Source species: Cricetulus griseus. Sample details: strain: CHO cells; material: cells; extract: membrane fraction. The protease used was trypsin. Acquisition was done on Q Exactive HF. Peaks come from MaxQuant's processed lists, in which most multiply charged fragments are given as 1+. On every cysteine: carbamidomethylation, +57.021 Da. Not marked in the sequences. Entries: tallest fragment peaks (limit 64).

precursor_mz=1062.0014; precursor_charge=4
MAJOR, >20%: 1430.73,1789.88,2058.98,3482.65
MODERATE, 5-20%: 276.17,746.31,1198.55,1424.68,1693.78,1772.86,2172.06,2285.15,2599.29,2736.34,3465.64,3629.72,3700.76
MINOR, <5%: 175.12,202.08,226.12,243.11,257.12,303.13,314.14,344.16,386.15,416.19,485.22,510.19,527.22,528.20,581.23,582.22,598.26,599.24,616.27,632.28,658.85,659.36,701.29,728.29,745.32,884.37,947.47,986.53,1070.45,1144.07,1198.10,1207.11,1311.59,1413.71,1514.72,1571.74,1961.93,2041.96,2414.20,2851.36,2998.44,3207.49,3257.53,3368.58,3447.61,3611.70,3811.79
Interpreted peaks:
- 175.12: y1 +R
- 276.17: y2 +T
- 986.53: y9
- 658.85: y12²⁺ +SSR
- 1430.73: y13 +N
- 1789.88: y16 +PFD
- 1961.93: y18 +GD
- 2058.98: y19 +P
- 2172.06: y20 +L
- 2285.15: y21 +I
- 1207.11: y22²⁺ +Q
- 2599.29: y23 +W
- 2736.34: y24 +H
- 2851.36: y25 +D
- 2998.44: y26 +F
- 3257.53: y28 +CV
- 3482.65: y30 +PQ
- 3629.72: y31 +F
- 3700.76: y32 +A
- 202.08: b2 +SN
- 303.13: b3 +T
- 616.27: b7
- 1413.71: y13-NH3
- 1772.86: y16-NH3
- 2041.96: y19-NH3
- 1198.10: y22-H2O²⁺
- 3368.58: y29-NH3
- 3465.64: y30-NH3
- 3611.70: y31-H2O
- 3811.79: y33-NH3
- 527.22: b6-H2O
- 528.20: b6-NH3
- 598.26: b7-H2O
- 599.24: b7-NH3
- 745.32: b8-H2O
- 746.31: b8-NH3
- 226.12: internal PQ
- 243.11: internal GGQ
- 257.12: internal GQA
- 314.14: internal GGQA
- 344.16: internal TGGQ
- 386.15: internal PQC
- 485.22: internal PQCV
- 632.28: internal PQCVF
Putative peptide: SNTGGQAFPQCVFDHWQILPGDPFDNSSRPSQVVAETR, confident
Elemental formula: C185H274N54O60S
Theoretical neutral mass: 4243.9770 Da
Precursor mass error: -0.1 ppm
Intensity explained: 86%
Backbone bonds with an ion: 21 of 37
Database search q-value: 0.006
Stretches of unproven order: S1-N2, G4-Q6, P9-Q10, C11-V12, G21-D22, P23-D25, S27-R29, P30-E36